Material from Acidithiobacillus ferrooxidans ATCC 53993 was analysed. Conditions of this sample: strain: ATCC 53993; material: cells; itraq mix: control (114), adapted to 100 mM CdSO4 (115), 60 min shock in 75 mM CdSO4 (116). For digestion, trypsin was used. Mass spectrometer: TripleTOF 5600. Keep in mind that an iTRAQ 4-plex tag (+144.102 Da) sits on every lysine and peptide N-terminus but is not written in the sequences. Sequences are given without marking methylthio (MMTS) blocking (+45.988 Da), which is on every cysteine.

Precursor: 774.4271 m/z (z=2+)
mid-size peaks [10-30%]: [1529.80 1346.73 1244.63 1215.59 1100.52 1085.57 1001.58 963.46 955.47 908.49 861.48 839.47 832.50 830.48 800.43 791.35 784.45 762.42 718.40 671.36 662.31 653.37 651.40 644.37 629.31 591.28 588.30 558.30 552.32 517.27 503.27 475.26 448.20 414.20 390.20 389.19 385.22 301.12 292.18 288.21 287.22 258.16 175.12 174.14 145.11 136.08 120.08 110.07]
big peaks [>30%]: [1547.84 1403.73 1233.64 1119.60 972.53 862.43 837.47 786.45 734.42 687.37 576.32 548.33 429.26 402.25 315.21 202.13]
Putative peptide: GINFWVVADNIR
Conf.: firm, 99%
Modified residues: only the fixed ones; Calculated monoisotopic mass: 1546.8378 Da; Backbone bonds with an ion: 11 of 11; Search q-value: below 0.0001; Source protein: Aspartate-semialdehyde dehydrogenase (asd, A0A2W1K020); Position in protein: 310-321; Taxon: Acidithiobacillus ferrooxidans; Residues whose order the peaks leave open: none
Fragment assignments: 175.12 y1, 288.21 y2, 402.25 y3, 517.27 y4, 588.30 y5, 687.37 y6, 786.45 y7, 972.53 y8, 1119.60 y9, 1233.64 y10, 1346.73 y11, 202.13 b1, 315.21 b2, 429.26 b3, 576.32 b4, 762.42 b5, 861.48 b6, 385.22 y3-NH3, 174.14 a1, 287.22 a2, 1547.84 precursor, 448.20 int NFW, 120.08 imm F, 145.11 cleaved tag